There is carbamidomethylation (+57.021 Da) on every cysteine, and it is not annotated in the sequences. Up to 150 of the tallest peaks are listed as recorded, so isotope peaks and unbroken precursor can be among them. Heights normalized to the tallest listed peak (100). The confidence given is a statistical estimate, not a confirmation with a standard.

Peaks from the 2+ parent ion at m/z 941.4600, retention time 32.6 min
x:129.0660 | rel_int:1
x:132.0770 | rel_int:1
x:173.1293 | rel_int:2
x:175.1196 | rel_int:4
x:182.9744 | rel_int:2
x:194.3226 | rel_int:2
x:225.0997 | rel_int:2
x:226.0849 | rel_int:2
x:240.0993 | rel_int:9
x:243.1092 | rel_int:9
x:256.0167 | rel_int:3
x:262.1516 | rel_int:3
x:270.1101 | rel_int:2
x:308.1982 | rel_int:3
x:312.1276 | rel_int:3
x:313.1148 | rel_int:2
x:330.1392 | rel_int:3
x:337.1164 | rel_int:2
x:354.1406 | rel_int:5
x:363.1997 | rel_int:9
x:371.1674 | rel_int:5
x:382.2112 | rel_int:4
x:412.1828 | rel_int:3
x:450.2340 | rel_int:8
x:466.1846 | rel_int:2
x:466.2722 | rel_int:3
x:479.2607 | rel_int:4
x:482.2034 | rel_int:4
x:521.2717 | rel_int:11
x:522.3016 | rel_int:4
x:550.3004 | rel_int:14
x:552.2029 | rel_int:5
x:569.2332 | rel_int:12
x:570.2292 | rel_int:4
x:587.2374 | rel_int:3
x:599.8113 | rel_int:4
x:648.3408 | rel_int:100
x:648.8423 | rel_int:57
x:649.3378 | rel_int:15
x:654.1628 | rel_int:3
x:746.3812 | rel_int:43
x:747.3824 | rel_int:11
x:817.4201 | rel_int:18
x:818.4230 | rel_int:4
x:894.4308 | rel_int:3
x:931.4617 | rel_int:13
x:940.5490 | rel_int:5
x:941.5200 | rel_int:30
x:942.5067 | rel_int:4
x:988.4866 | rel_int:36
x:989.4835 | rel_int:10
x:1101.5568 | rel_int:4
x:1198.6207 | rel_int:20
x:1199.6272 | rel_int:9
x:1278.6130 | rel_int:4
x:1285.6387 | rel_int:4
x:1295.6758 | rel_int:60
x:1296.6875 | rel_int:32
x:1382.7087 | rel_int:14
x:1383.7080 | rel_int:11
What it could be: {"EQNQSPPLGNAPQASTSR": "confident"}
Modifications: none
Formula: C76H124N26O30
Theoretical neutral mass: 1880.8977 Da
Share of listed intensity explained: 86%
Protein: KN motif and ankyrin repeat domain-containing protein 4 (KANK4, Q5T7N3)
Protein's organism: Homo sapiens
Measured neutral mass: 1880.905 Da
Peak annotations: {"648.34": "y13++", "1295.68": "y13", "648.84": "y13++ iso1", "746.38": "y7", "988.49": "y10", "1296.69": "y13 iso1", "1198.62": "y12", "817.42": "y8", "649.34": "y13++ iso2", "1382.71": "y14", "550.30": "int(PPLGNA)", "931.46": "y9", "569.23": "b5-H2O", "1383.71": "y14 iso1", "521.27": "y5", "747.38": "y7 iso1", "989.48": "y10 iso1", "240.10": "b2-H2O", "243.11": "int(QN)", "363.20": "y3", "1199.63": "y12 iso1", "450.23": "y4", "354.14": "b3-H2O", "371.17": "int(QNQ)", "599.81": "y12++", "479.26": "int(PPLGN)", "482.20": "b4-H2O", "175.12": "y1", "818.42": "y8 iso1", "382.21": "int(PLGN)", "1101.56": "y11", "587.24": "b5", "308.20": "int(PPL)", "894.43": "b8", "330.14": "int(NQS)", "262.15": "y2"}

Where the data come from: The material is from Homo sapiens. The spectra were recorded with HCD fragmentation.